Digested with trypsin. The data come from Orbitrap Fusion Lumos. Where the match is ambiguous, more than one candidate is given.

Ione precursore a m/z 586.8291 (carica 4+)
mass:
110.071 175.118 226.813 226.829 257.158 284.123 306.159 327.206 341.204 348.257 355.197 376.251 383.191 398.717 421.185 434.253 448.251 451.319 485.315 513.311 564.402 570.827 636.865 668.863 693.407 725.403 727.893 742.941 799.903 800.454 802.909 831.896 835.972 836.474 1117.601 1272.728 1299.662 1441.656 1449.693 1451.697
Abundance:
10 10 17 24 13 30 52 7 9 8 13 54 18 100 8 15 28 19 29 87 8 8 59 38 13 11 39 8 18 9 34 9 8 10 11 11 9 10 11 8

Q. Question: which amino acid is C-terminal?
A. Arginine (R)

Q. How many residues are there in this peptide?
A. Peptide length = 15 residues.

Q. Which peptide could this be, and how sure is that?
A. (tmtpro)-AHPADVLPQEM(ox)DK(tmtpro)LR (0.99)

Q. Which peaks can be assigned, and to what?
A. y1 (175.118), y8^2 (668.863), y9^2 (725.403), b1 (376.251), b2 (513.311), b2^2 (257.158), b4^2 (341.204), b5^2 (398.717), b6^2 (448.251), y8-CH4SO (1272.728), y8-CH4SO^2 (636.865), y9-CH4SO^2 (693.407), a1 (348.257), a2 (485.315), precursor-CH4SO^4 (570.827), int(PAD) (284.123), int(PADV) (383.191), int(HPAD) (421.185), imm H (110.071)